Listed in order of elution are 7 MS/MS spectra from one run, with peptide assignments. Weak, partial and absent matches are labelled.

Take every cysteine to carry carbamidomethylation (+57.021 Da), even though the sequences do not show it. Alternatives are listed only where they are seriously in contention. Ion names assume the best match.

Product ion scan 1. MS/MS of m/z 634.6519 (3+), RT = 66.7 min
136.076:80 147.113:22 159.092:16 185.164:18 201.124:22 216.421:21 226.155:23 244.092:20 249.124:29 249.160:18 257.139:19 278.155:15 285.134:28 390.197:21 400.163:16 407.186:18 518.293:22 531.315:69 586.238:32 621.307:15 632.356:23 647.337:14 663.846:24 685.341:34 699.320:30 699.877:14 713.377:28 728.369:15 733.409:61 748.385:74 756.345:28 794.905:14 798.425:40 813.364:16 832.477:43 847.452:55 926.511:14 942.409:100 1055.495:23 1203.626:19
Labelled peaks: 147.11 (y1 +K), 390.20 (y3 +NE), 518.29 (y4 +K), 647.34 (y5 +E), 748.39 (y6 +T), 847.45 (y7 +V), 1203.63 (y11), 285.13 (b2 +HF), 400.16 (b3 +D), 586.24 (b4 +W), 699.32 (b5 +L), 756.35 (b6 +G), 942.41 (b8 +AD), 1055.50 (b9 +I), 257.14 (a2), 201.12 (VT internal), 244.09 (NE internal), 159.09 (imm W)
Interpretation: HFDWLGADIVTEKNEK
Confidence: high
Likely interfering peptide: HRYVEIKDGDLVYIVTTPTVSK, 4+, precursor 634.10. Ions: 531.32 (y5), 632.36 (y6), 685.34 (b5), 733.41 (y7), 798.43 (b6), 832.48 (y8)

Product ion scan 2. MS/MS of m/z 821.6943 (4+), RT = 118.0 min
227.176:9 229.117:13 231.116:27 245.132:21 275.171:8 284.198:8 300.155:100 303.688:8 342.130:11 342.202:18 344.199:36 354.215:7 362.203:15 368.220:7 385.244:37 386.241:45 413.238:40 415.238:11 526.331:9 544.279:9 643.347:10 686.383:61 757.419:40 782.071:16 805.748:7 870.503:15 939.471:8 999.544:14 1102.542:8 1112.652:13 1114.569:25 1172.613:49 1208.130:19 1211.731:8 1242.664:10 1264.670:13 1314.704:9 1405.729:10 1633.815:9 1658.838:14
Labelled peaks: 275.17 (y3 +AGK), 362.20 (y4 +S), 686.38 (y7 +PNL), 757.42 (y8 +A), 870.50 (y9 +I), 999.54 (y10 +E), 1114.57 (y11 +D), 1242.66 (y12 +K), 1405.73 (y13 +Y), 1172.61 (y21²⁺), 782.07 (y21³⁺), 1208.13 (y22²⁺ +A), 805.75 (y22³⁺), 1264.67 (y23²⁺ +L), 300.16 (b3 +LAD), 413.24 (b4 +I), 385.24 (a4), 227.18 (II internal), 229.12 (DI internal), 231.12 (MV internal), 245.13 (IM internal), 284.20 (VLA internal), 342.13 (PDE internal), 342.20 (DII internal), 344.20 (IMV internal), 415.24 (MVLA internal)
Interpretation: LADIIMVLAPDEIQKDIYKDEIAPNLSAGK
Confidence: high

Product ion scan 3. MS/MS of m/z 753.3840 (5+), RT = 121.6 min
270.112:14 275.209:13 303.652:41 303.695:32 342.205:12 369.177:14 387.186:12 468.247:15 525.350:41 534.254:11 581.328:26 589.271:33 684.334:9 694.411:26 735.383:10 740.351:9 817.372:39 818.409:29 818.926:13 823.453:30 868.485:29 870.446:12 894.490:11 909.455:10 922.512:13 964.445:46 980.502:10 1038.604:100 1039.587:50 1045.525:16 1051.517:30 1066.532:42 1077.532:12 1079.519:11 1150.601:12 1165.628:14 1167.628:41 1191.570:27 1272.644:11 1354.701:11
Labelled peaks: 275.21 (y2 +KK), 525.35 (y4 +HL), 868.49 (y7 +DLD), 1038.60 (y9 +GL), 1167.63 (y10 +E), 1045.53 (y18²⁺), 1272.64 (y23²⁺), 589.27 (b6), 817.37 (b8 +ID), 964.45 (b9 +F), 1077.53 (b10 +L), 1150.60 (y10-NH3), 684.33 (b7-H2O), 387.19 (VETG internal)
Interpretation: AMVETGIDFLAAGIGNIHGPYPANWEGLDLDHLKK
Confidence: fairly high

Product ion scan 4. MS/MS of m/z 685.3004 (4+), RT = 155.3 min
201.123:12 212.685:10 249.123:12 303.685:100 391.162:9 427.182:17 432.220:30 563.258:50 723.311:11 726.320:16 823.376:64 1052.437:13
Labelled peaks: 432.22 (y3 +QER), 563.26 (y4 +M), 726.32 (y5 +Y), 823.38 (y6 +P), 1052.44 (y8 +DN), 723.31 (b6), 427.18 (b4-H2O), 201.12 (a2), 391.16 (FEN internal)
Interpretation: EVTDMFVTLFENMEDNPYMQER
Confidence: fairly high

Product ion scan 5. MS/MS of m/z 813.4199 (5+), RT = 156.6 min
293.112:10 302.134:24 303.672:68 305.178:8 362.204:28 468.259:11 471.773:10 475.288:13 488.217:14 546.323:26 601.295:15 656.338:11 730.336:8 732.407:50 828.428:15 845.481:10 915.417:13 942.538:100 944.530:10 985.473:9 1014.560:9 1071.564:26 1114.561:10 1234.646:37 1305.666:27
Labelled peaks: 305.18 (y3 +TGK), 362.20 (y4 +G), 475.29 (y5 +I), 546.32 (y6 +A), 732.41 (y7 +W), 845.48 (y8 +I), 942.54 (y9 +P), 471.77 (y9²⁺), 1071.56 (y10 +E), 1234.65 (y11 +Y), 1305.67 (y12 +A), 302.13 (b3 +TAE), 488.22 (b4 +W), 601.30 (b5 +I), 730.34 (b6 +E), 915.42 (b8 +GQ), 293.11 (YE internal), 468.26 (PIWA internal)
Interpretation: TAEWIEGQITADLKGLSAEQVSSMVIAYEPIWAIGTGK
Confidence: fairly high

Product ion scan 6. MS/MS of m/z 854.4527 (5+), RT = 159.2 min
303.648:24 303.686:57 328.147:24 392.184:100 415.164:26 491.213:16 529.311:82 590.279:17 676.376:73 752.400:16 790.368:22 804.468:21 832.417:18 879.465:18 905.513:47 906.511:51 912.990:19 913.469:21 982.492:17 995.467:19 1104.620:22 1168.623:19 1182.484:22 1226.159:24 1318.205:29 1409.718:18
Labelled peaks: 529.31 (y5), 676.38 (y6 +F), 804.47 (y7 +K), 905.51 (y8 +T), 1409.72 (y12), 1168.62 (y21²⁺), 392.18 (b3 +LYD), 832.42 (b7), 995.47 (b8 +Y), 328.15 (PET internal), 491.21 (PETY internal), 590.28 (PETYV internal), 906.51 (y8 13C)
Interpretation: LYDIPETYVAELNLNALEAALKSDLVFEDITKFPAVSR
Confidence: low

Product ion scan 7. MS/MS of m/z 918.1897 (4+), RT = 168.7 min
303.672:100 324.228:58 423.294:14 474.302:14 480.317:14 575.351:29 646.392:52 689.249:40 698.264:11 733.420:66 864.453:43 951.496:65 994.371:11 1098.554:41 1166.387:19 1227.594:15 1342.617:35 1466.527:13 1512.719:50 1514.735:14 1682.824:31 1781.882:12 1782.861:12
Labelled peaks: 474.30 (y4), 575.35 (y5 +T), 646.39 (y6 +A), 733.42 (y7 +S), 864.45 (y8 +M), 951.50 (y9 +S), 1098.55 (y10 +F), 1227.59 (y11 +E), 1342.62 (y12 +D), 1512.72 (y14 +GL), 1682.82 (y16 +GI), 1781.88 (y17 +V), 994.37 (b9), 1166.39 (b11 +GD), 1466.53 (b14 +QTA), 324.23 (PLL internal), 423.29 (VPLL internal), 480.32 (PLLVG internal)
Interpretation: WAGMCGEMAGDQTAVPLLVGIGLDEFSMSATSVLR
Confidence: fairly high

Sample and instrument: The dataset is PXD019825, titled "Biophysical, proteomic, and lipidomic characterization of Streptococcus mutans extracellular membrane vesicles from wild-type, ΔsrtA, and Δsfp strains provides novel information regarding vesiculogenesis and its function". Sample organism: Streptococcus mutans serotype C. Conditions of this sample: material: cytoplasmic membrane; medium: Terleckyj defined medium; genotype: wild type. Protein cleavage by trypsin. Instrument used: Q Exactive HF.